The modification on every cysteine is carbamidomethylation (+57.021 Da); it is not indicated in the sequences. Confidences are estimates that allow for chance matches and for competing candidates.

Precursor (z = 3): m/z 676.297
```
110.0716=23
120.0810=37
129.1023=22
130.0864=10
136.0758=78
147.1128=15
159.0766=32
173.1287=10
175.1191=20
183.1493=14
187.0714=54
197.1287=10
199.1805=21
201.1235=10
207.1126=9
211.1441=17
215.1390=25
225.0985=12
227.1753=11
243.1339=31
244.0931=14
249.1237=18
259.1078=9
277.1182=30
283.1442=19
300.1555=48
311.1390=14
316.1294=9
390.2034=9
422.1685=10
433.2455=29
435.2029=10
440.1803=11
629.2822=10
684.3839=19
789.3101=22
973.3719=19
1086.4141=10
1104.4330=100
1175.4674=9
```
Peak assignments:
110.0716 immonium H
120.0810 immonium F
129.1023 y1-H2O
130.0864 y1-NH3
136.0758 immonium Y
147.1128 y1
159.0766 a2
187.0714 b2
199.1805 LI-CO internal
215.1390 IE-CO internal
227.1753 LI internal
243.1339 IE internal
249.1237 EF-CO internal
259.1078 EF-H2O internal
277.1182 EF internal
283.1442 FY-CO internal
300.1555 b3
311.1390 FY internal
316.1294 PW[Dioxidation] internal
390.2034 IEF internal
422.1685 EFY-H2O internal
435.2029 y3
440.1803 EFY internal
629.2822 y5
789.3101 y6
1104.4330 y8
1175.4674 y9
Rank 1: DALIEFYAPW[Dioxidation]CGHCQK
Estimated confidence: fairly high
Modifications: dioxidation on W10 | Monoisotopic mass: 2025.8713 Da | Share of listed intensity explained: 78% | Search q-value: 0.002 | Observed mass: 2025.869 Da | Residues the ladder does not order: D1-A2, I4-Y7, P9-W10, G12-H13, C14-Q15

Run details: The study's record names Spodoptera frugiperda and Trichoplusia ni. The sample: strain: Sf21; material: cells; extract: tryptic peptides, high pH reversed-phase prefractionated; method: MaxQuant Andromeda peak list, HCD FTMS. The protease here was trypsin. Where isotope peaks gave a fragment's charge, it was converted to its singly charged m/z.